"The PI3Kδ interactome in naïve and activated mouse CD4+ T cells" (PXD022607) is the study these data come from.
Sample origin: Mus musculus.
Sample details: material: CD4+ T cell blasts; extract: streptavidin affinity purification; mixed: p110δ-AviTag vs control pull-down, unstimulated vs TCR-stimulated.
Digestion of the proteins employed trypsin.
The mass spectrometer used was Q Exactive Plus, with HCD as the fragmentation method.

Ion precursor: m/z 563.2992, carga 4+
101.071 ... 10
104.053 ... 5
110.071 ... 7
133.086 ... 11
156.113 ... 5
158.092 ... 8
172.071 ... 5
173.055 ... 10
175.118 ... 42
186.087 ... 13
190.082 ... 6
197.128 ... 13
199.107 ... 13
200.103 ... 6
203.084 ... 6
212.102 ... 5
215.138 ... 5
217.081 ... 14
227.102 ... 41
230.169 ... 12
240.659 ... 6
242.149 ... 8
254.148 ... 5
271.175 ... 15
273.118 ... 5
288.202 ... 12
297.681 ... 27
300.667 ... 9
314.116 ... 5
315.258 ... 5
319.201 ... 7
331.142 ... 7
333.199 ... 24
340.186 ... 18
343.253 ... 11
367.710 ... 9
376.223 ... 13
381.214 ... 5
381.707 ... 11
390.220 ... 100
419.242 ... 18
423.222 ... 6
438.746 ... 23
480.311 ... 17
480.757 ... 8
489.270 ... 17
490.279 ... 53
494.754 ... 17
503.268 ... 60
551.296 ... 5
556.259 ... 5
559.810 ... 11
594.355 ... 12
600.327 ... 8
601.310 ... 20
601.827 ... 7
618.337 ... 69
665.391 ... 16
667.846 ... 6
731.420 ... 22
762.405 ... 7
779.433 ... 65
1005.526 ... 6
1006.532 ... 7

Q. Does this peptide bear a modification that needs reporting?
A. Yes, it is modified: a TMT 6/10/11-plex tag on the N-terminus.

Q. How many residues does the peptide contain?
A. 18 residues.

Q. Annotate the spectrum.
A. 390.220 b5^2+; 618.337 y5; 779.433 b5; 503.268 b7^2+; 490.279 y4; 175.118 y1; 227.102 int PE; 297.681 b3^2+; 333.199 b4^2+; 438.746 b6^2+; 731.420 y6; 601.310 y5-NH3; 340.186 int PEL; 419.242 y3; 480.311 b2; 494.754 b7-NH3^2+; 665.391 b4; 271.175 y2-NH3; 217.081 int TD; 197.128 int LT-H2O; 199.107 int PE-CO; 186.087 int NA; 594.355 b3; 288.202 y2; 230.169 cleaved tag; 381.707 b5-NH3^2+; 559.810 b8^2+; 343.253 b1; 101.071 Q immonium; 173.055 int DG; 158.092 y1-NH3; 242.149 int QI; 762.405 b5-NH3; 331.142 int QAM; 1006.532 b7 isotope; 110.071 H immonium; 203.084 int AM; 240.659 b2^2+; 667.846 b10^2+; 200.103 int QA; 1005.526 b7; 315.258 a1; 104.053 M immonium; 215.138 int LT; 551.296 b8-NH3^2+; 381.214 b5-H2O^2+; 212.102 int NP; 556.259 int PELTD

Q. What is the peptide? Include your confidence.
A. [TMT6plex]-IHNANPELTDGQIQAMLR
P(correct): 99%